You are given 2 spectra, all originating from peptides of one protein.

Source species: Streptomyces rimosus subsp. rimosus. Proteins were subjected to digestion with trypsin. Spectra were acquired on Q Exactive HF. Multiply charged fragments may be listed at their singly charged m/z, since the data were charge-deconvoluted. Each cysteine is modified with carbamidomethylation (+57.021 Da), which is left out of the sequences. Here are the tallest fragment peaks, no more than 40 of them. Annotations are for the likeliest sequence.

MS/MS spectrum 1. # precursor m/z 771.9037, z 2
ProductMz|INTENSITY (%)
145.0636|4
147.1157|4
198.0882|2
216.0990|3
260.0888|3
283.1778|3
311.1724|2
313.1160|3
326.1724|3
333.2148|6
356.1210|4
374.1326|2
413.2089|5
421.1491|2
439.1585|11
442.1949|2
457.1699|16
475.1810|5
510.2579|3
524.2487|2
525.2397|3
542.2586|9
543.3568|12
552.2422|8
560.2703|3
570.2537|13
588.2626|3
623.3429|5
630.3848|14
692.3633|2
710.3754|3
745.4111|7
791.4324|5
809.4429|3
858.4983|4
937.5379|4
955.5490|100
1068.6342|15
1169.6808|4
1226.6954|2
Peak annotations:
ion	m/z
y_1 +K	147.1157
y_3 +SV	333.2148
y_5 +PI	543.3568
y_6 +S	630.3848
y_7 +D	745.4111
y_8 +L	858.4983
y_9 +P	955.5490
y_10 +L	1068.6342
y_11 +T	1169.6808
y_12 +G	1226.6954
b_2 +SG	145.0636
b_3 +D	260.0888
b_5 +GG	374.1326
b_6 +T	475.1810
b_7 +L	588.2626
y_9-H2O	937.5379
b_5-H2O	356.1210
b_6-H2O	457.1699
b_7-H2O	570.2537
a_7	560.2703
int. GGT-H2O	198.0882
int. GGT	216.0990
int. PLD	326.1724
int. PLDSP	510.2579
int. PLDSPI	623.3429
Call: SGDGGTLPLDSPISVK
Estimated confidence: very strong, 99%

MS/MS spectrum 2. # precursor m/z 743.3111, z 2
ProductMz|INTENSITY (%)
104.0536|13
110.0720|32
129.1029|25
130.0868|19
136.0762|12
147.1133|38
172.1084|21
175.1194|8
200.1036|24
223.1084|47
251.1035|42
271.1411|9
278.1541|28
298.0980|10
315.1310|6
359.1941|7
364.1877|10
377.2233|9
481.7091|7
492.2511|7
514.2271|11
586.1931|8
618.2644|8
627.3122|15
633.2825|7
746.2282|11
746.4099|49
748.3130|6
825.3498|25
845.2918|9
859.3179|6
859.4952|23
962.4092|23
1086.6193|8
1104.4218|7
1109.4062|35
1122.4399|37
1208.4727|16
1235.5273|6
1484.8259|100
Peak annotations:
ion	m/z
y_1 +K	147.1133
y_2 +M	278.1541
y_3 +V	377.2233
y_4 +D	492.2511
y_7 +SMD	825.3498
y_8 +H	962.4092
y_8²⁺	481.7091
y_9 +C	1122.4399
y_10 +I	1235.5273
y_10²⁺	618.2644
b_2 +SY	251.1035
b_3 +I	364.1877
b_6 +CHS	748.3130
b_9 +MDD	1109.4062
b_10 +V	1208.4727
y_1-H2O	129.1029
y_1-NH3	130.0868
y_9-H2O	1104.4218
a_2	223.1084
int. CH	298.0980
immonium M	104.0536
immonium H	110.0720
immonium Y	136.0762
Call: SYICHSMDDVMK
Estimated confidence: very strong, 99%

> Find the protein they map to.
Carbamoyl phosphate synthase large chain (carB, A0ABY3ZFN0).

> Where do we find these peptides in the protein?
SYICHSMDDVMK (151-162), SGDGGTLPLDSPISVK (889-904).

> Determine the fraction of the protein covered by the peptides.
Coverage = 28/1103 residues = 3%.